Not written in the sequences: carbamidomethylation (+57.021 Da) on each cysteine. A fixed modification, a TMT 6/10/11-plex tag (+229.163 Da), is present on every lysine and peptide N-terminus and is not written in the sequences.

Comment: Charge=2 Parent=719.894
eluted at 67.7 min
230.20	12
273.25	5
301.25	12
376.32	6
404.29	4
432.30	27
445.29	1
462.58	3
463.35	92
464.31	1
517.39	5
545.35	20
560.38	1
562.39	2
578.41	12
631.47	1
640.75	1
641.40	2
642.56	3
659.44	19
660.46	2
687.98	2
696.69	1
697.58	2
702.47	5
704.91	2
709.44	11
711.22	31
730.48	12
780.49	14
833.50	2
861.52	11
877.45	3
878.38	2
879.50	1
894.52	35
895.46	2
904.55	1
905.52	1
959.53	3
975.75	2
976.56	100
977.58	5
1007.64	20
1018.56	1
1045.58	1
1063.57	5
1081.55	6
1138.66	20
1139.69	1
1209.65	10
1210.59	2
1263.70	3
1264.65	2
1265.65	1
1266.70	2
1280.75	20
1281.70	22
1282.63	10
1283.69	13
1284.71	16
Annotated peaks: y1 (376.32), y2 (463.35), y3 (578.41), y4 (709.44), y5 (780.49), y6 (894.52), y7 (1007.64), y8 (1138.66), b1 (301.25), b2 (432.30), b3 (545.35), b4 (659.44), b5 (730.48), b6 (861.52), b7 (976.56), b8 (1063.57), y6-NH3 (877.45), b4-H2O (641.40), b4-NH3 (642.56), b7-NH3 (959.53), b8-H2O (1045.58), a1 (273.25), a2 (404.29), a3 (517.39), a5 (702.47), precursor-H2O++ (711.22), y2 iso1 (464.31), b4 iso1 (660.46), y6-NH3 iso1 (878.38), y6 iso1 (895.46), b7 iso1 (977.58), y8 iso1 (1139.69)
Rank 1: AMINAMDSK [99%]
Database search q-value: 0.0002
Species: Homo sapiens
Residues the ladder does not order: none

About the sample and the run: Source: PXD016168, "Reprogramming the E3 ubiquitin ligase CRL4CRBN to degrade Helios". Sample source (organism): Homo sapiens. Recorded for this sample: run type: fraction series; strain: Jurkat; material: cells; health: T-cell acute lymphoblastic leukemia cell line; time: 4 hours; tmt channels: vehicle (DMSO) x3, ALV1 1 µM, ALV2 1 µM; fraction: 9. Protease used: trypsin. Spectra were acquired by CID fragmentation; the instrument was Orbitrap Fusion Lumos. Fragment tolerance: 0.5 m/z.